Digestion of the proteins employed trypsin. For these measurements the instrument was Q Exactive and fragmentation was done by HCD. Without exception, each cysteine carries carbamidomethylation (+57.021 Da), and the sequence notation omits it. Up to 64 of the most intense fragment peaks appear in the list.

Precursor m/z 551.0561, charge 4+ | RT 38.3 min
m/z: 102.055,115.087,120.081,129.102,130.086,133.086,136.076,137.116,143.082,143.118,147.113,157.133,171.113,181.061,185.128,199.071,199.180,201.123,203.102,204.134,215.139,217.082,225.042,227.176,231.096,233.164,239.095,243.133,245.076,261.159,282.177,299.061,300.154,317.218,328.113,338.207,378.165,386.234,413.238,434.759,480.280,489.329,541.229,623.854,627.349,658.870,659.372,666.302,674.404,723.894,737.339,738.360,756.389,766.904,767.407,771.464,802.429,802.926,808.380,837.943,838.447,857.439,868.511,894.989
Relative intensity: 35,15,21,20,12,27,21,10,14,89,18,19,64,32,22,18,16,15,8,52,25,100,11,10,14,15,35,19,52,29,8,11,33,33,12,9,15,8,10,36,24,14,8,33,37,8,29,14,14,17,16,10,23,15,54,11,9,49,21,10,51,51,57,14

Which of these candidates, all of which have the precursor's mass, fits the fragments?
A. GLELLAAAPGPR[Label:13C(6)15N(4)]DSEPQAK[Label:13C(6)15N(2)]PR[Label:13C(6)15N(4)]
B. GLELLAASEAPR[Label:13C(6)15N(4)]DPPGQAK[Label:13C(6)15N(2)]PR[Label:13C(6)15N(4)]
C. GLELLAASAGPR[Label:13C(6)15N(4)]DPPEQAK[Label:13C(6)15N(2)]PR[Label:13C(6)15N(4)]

B = GLELLAASEAPR[Label:13C(6)15N(4)]DPPGQAK[Label:13C(6)15N(2)]PR[Label:13C(6)15N(4)]. Totals of matched b and y ions: 10 for A, 18 for B and 11 for C.

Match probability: 99%
Ion assignments: y1 = 185.128; y2 = 282.177; y4 = 489.329; y6 = 674.404; y7 = 771.464; y7(2+) = 386.234; y8 = 868.511; y8(2+) = 434.759; y11(2+) = 623.854; y12(2+) = 659.372; y13(2+) = 723.894; y14(2+) = 767.407; y15(2+) = 802.926; y16(2+) = 838.447; y17(2+) = 894.989; b2 = 171.113; b3 = 300.154; b4 = 413.238; a2 = 143.118; immonium E = 102.055